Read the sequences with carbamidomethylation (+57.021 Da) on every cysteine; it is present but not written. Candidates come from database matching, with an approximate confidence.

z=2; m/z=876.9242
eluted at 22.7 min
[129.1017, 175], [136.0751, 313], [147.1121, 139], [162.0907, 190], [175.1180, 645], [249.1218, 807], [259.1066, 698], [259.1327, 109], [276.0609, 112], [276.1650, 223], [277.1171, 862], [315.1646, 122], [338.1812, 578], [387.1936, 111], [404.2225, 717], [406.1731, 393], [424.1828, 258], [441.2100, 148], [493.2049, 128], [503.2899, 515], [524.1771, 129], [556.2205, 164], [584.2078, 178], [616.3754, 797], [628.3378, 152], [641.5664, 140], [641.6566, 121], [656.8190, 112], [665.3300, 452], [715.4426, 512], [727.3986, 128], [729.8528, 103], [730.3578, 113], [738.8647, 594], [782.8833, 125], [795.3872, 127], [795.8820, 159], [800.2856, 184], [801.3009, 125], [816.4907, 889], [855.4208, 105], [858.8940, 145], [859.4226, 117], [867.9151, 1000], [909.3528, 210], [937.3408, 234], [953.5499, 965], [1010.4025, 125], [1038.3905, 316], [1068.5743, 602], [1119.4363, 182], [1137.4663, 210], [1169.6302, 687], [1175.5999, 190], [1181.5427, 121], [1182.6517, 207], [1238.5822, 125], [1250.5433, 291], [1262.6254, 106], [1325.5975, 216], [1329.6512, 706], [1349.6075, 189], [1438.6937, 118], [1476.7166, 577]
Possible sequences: {"[Delta:H(2)C(2)]-YSFCTDHTVLVQTR": 0.60}
Neutral mass: 1751.834 Da
Annotated peaks: y1 175.1180; y2 276.1650; y3 404.2225; y4 503.2899; y5 616.3754; y6 715.4426; y7 816.4907; y8 953.5499; y9 1068.5743; y10 1169.6302; y11 1329.6512; y11^2 665.3300; y12 1476.7166; y12^2 738.8647; b2 277.1171; b3 424.1828; b4 584.2078; b6 800.2856; b7 937.3408; b8 1038.3905; b9 1137.4663; b10 1250.5433; b11 1349.6075; y3-NH3 387.1936; y11-NH3^2 656.8190; y12-H2O^2 729.8528; y12-NH3^2 730.3578; b2-H2O 259.1066; b3-H2O 406.1731; a1 162.0907; a2 249.1218; a4 556.2205; a7 909.3528; a8 1010.4025; parent-H2O^2 867.9151; internal HTV 338.1812; internal FCTD 524.1771; Imm-Y 136.0751

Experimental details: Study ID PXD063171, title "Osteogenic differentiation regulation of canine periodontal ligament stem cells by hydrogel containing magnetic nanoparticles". The sample comes from Canis lupus lupus. Proteins extracted in urea/TEAB with protease inhibitor (EasyPep kit), reduced with TCEP, alkylated with iodoacetamide, digested 3 h, cleaned up, dried and resuspended in 0.1% formic acid; analysed on a Q Exactive. The sample: material: periodontal ligament stem cells. The peptides result from digestion with trypsin. The peptides were measured on Q Exactive.